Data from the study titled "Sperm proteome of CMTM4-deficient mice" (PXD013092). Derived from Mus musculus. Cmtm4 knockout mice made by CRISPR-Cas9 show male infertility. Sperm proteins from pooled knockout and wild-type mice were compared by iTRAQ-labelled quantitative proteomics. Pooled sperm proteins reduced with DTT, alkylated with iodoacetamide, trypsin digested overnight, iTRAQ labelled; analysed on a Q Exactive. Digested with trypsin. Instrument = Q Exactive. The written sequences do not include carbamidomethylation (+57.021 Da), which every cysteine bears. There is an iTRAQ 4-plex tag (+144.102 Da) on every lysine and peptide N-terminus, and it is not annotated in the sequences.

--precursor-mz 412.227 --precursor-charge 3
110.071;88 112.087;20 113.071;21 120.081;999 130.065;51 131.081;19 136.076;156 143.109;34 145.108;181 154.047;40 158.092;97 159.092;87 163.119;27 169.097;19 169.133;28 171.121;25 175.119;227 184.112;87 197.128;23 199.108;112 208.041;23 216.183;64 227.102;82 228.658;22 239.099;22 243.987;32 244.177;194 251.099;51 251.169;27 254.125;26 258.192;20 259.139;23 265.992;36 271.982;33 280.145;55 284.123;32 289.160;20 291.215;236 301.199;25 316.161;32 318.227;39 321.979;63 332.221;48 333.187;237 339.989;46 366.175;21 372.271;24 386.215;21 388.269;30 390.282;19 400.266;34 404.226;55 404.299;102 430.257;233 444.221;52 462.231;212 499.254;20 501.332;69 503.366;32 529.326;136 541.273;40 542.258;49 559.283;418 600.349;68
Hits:
- VWVFPEGTR [secure]
Modifications: only the fixed ones
Chemical formula: C56[13C]3H87N14[15N]O14
Taxon: Mus musculus
Neutral mass: 1233.659 Da
Fragment matches:
| m/z | ion |
|---|---|
| 175.12 | y(1) |
| 333.19 | y(3) |
| 462.23 | y(4) |
| 559.28 | y(5) |
| 280.15 | y(5)(2+) |
| 244.18 | b(1) |
| 430.26 | b(2) |
| 529.33 | b(3) |
| 158.09 | y(1)-NH3 |
| 259.14 | y(2)-NH3 |
| 316.16 | y(3)-NH3 |
| 444.22 | y(4)-H2O |
| 541.27 | y(5)-H2O |
| 542.26 | y(5)-NH3 |
| 216.18 | a(1) |
| 501.33 | a(3) |
| 199.11 | int(PE-CO) |
| 227.10 | int(PE) |
| 284.12 | int(PEG) |
| 112.09 | R-NH3 immonium |
| 120.08 | F immonium |
| 159.09 | W immonium |
| 145.11 | cleaved tag |